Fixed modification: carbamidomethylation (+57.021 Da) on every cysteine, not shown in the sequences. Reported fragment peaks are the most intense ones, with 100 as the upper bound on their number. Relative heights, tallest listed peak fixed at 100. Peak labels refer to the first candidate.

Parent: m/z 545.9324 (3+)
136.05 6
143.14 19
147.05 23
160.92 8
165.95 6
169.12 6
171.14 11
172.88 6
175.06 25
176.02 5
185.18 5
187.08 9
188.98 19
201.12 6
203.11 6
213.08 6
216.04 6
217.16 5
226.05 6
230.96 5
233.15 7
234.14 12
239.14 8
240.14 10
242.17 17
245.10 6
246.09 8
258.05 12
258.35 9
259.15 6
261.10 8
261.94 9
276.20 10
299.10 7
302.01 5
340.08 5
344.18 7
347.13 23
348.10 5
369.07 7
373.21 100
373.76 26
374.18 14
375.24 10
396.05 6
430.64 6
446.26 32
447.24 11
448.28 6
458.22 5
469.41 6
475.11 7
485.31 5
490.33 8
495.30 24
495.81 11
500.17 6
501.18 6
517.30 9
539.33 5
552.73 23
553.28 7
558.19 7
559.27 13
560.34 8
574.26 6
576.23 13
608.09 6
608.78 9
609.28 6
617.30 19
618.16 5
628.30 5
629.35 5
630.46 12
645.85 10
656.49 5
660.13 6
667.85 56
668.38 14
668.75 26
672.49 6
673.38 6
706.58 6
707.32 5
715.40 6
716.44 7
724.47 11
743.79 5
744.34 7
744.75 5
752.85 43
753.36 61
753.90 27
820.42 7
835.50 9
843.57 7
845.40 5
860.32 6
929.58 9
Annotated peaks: 175.06 y1 +R, 490.33 y4 +AML, 373.21 y6++ +VR, 495.30 y8++ +ED, 552.73 y9++ +D, 617.30 y10++ +E, 667.85 y11++ +T, 724.47 y12++ +L, 753.36 y13++ +G, 188.98 b2 +MG, 302.01 b3 +L, 446.26 b8++, 171.14 b2-H2O
Top hit: MGLTEDEDVRAMLR
P(correct): 0.99
Calculated monoisotopic mass: 1634.7756 Da
Intensity explained: 34%
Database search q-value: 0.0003
Source protein: 1-phosphatidylinositol 4,5-bisphosphate phosphodiesterase delta-3 (PLCD3, Q8N3E9)
Neutral mass: 1634.775 Da

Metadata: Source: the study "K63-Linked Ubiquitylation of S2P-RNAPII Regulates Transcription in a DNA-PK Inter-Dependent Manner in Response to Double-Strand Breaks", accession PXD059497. The sample was taken from Homo sapiens. Recorded for this sample: strain: U2OS; material: cell lysate immunoprecipitate; treatment: neocarzinostatin; time: 2 h; antibody: control IgG; extract: immunoprecipitation, on-bead digestion. The proteins had been digested by trypsin. Instrument: Orbitrap Fusion Lumos, HCD. Low-resolution MS/MS; allow 0.5 m/z on fragment masses.